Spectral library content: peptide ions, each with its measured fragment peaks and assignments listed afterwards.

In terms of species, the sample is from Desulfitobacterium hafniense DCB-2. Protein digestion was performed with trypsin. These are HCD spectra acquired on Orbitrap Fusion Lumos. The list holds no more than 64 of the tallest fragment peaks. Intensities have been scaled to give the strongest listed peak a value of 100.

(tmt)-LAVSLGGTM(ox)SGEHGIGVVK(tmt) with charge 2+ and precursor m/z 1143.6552
101.093 3
101.143 3
101.145 3
104.953 3
106.578 4
106.588 4
110.072 5 immonium H
110.264 4
112.075 4
117.125 4
120.349 4
124.154 4
140.598 4
161.912 5
163.040 7
171.867 5
178.254 100
185.352 6
230.172 40 cleaved tag
232.151 6
235.366 6
281.126 7
294.614 7
297.412 7
315.260 13 a(1)
343.256 28 b(1)
356.004 7
364.292 7
374.657 6
376.278 26 y(1)
381.355 7
414.294 56 b(2)
450.967 6
466.834 8
475.346 12 y(2)
485.367 7 a(3)
513.363 31 b(3)
572.404 8 a(4)
574.417 7 y(3)
600.398 27 b(4)
631.438 33 y(4)
685.485 7 a(5)
695.468 10 b(5)-H2O
713.477 7 b(5)
729.310 8
744.522 9 y(5)
801.544 39 y(6)
827.526 11 b(7)
938.605 20 y(7)
1111.655 60 parent-CH4SO²⁺
1124.663 9 y(9)
1268.716 17
1284.703 18 b(12)-CH4SO
1298.993 8
1307.686 7
1371.594 7
1452.798 9
1478.790 10 b(14)-CH4SO
1509.830 19 y(14)-CH4SO
1725.966 7
1819.830 8
Estimated probability: 99%

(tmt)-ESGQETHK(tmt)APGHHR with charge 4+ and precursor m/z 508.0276
100.076 8
100.113 38
102.056 13 immonium E
110.072 66 immonium H
114.129 10
116.071 37
138.056 24
141.103 8
142.087 13
143.119 9
146.082 33
155.119 10
162.077 13
173.130 36
175.120 26 y(1)
178.250 52
178.257 22
179.111 9
180.088 8
189.125 11
199.109 8
203.140 8
215.140 11
230.172 61 cleaved tag
230.179 9
241.902 11
259.131 9
295.779 8
304.188 10
312.179 12 y(2)
312.874 14
317.804 31
317.878 9
318.205 8
321.817 10
330.272 10
335.814 60
335.890 20
337.810 75
337.885 100
339.827 13
355.821 10
359.216 10 b(1)
413.787 10
413.806 11
413.862 32
431.798 64
446.247 13 b(2)
490.073 9
503.270 23 b(3)
506.262 13 y(4)
516.311 27 y(7)²⁺
520.297 15
557.366 18
584.843 14 y(8)²⁺
603.315 37 y(5)
631.330 21 b(4)
635.866 11
665.351 9
674.351 19 y(6)
687.236 9
760.373 23 b(5)
861.422 24 b(6)
1854.408 9
Estimated probability: 99%

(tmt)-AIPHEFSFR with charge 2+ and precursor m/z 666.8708
110.072 18 immonium H
115.087 5
116.071 4
120.081 9 immonium F
158.093 8 y(1)-NH3
166.062 8
175.120 26 y(1)
176.161 4
178.250 14
178.256 8
186.154 3
207.114 6 internal FS-CO
207.125 8 internal PH-CO
230.171 53 cleaved tag
235.109 5 internal FS
235.120 50 internal PH
249.125 4
267.110 9 internal HE
269.100 4
273.214 34 a(1)
301.209 100 b(1)
305.162 8 y(2)-NH3
310.709 16
322.189 5 y(2)
324.707 26 b(4)²⁺
346.142 4
364.164 22 internal PHE
386.299 22 a(2)
389.229 28 b(5)²⁺
392.195 5 y(3)-NH3
396.169 5
409.221 5 y(3)
411.700 5 y(6)²⁺
414.294 70 b(2)
442.175 6
448.766 4
497.274 10 b(7)-H2O²⁺
506.280 5 b(7)²⁺
511.233 9 internal PHEF
511.348 10 b(3)
539.263 4 y(4)-NH3
556.291 30 y(4)
580.255 4
598.265 5 internal PHEFS
620.412 5 a(4)
636.854 3
648.407 12 b(4)
685.334 9 y(5)
745.338 3 internal PHEFSF
762.361 6
777.449 9 b(5)
805.365 3 y(6)-NH3
822.393 8 y(6)
859.413 9
901.436 4 y(7)-H2O
902.420 17 y(7)-NH3
919.446 99 y(7)
1032.531 14 y(8)
1103.569 11
1157.582 8
1160.593 4
1174.605 38
1175.606 43
1177.615 24
Estimated probability: 99%

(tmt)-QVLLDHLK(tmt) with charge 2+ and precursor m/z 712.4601
110.072 34 immonium H
116.072 4
120.421 4
136.077 5
155.127 5
169.134 5
173.151 10
175.157 7
176.161 11
178.249 32
178.256 35
186.154 5
186.565 4
188.160 8
223.157 5 internal HL-CO
228.903 4
230.171 100 cleaved tag
247.198 6
251.152 7 internal HL
253.094 6 internal DH
283.872 5
320.202 4
330.236 23 a(1)
338.068 4
339.237 8
358.231 76 b(1)
366.180 12 internal LDH
367.232 19
376.278 59 y(1)
424.253 6
429.306 17 a(2)
453.241 5
457.300 50 b(2)
463.310 6
468.281 14 b(6)²⁺
479.263 5 internal LLDH
489.363 35 y(2)
492.125 5
542.391 10 a(3)
570.385 38 b(3)
626.370 5
626.380 5
626.423 74 y(3)
683.470 17 b(4)
684.408 21
700.388 5
703.455 10 parent-H2O²⁺
703.945 6 parent-NH3²⁺
707.331 6
732.703 5
741.451 25 y(4)
798.497 71 b(5)
854.534 20 y(5)
907.560 8 a(6)
935.557 35 b(6)
967.618 20 y(6)
1048.644 11 b(7)
1066.683 17 y(7)
1194.751 9
1247.781 5
1248.761 7
1265.786 26
1266.785 28
1268.791 24
Estimated probability: 99%